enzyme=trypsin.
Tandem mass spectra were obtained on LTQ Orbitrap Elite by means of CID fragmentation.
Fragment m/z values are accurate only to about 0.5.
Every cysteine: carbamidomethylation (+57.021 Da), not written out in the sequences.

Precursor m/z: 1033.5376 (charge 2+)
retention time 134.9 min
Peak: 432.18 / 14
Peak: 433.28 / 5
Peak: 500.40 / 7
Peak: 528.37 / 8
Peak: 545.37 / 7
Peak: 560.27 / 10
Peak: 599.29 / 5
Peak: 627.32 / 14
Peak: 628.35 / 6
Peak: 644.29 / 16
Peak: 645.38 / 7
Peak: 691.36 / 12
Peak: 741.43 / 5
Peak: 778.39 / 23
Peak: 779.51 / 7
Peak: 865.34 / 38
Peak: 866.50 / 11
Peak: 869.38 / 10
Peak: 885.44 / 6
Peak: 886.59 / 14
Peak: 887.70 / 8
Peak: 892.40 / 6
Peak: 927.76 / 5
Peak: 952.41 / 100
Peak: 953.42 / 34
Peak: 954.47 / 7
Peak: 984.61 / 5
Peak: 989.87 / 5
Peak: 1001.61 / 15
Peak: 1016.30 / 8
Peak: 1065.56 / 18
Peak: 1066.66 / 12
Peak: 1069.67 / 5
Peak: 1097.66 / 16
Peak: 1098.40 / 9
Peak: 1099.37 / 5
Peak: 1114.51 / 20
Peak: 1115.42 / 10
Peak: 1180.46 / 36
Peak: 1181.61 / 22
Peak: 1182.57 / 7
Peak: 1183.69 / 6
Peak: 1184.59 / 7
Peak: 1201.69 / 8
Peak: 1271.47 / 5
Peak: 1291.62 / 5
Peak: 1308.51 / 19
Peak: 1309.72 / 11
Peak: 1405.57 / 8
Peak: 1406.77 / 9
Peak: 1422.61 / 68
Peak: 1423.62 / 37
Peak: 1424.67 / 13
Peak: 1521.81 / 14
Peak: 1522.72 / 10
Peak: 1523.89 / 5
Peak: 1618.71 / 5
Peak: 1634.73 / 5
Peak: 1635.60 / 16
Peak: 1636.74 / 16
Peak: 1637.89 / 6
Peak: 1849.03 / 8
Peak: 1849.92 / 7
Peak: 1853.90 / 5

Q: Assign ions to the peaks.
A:
ion	m/z
y4	432.18
y5	560.27
y6	691.36
y7	778.39
y8	865.34
y9	952.41
y10	1065.56
y11	1180.46
y12	1308.51
y13	1422.61
y14	1521.81
y15	1635.60
y17	1853.90
b5	545.37
b6	644.29
b8	886.59
b9	1001.61
b10	1114.51
b11	1201.69
b15	1634.73
b17	1849.03
y12-NH3	1291.62
y13-NH3	1405.57
y15-NH3	1618.71
b5-NH3	528.37
b6-NH3	627.32
b7-NH3	741.43
b8-NH3	869.38
b10-NH3	1097.66
b11-NH3	1184.59
b12-NH3	1271.47
y4 13C	433.28
b6-NH3 13C	628.35
b6 13C	645.38
y7 13C	779.51
y8 13C	866.50
b8 13C	887.70
y9 13C	953.42
y10 13C	1066.66
b10 13C	1115.42
y11 13C	1181.61
y13-NH3 13C	1406.77
y13 13C	1423.62
y14 13C	1522.72
y15 13C	1636.74
b17 13C	1849.92

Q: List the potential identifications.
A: VIAFNVNQDISSSMQTLAK
Estimated probability: 0.99

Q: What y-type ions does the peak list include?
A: y4, y5, y6, y7, y8, y9, y10, y11, y12, y13, y14, y15 and y17.

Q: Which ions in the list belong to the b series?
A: b5, b6, b8, b9, b10, b11, b15 and b17.

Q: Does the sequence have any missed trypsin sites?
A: Count: 0.

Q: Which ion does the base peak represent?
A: You are looking at y9 at m/z 952.41, which corresponds to the last 9 residues (SSSMQTLAK), charge 1+.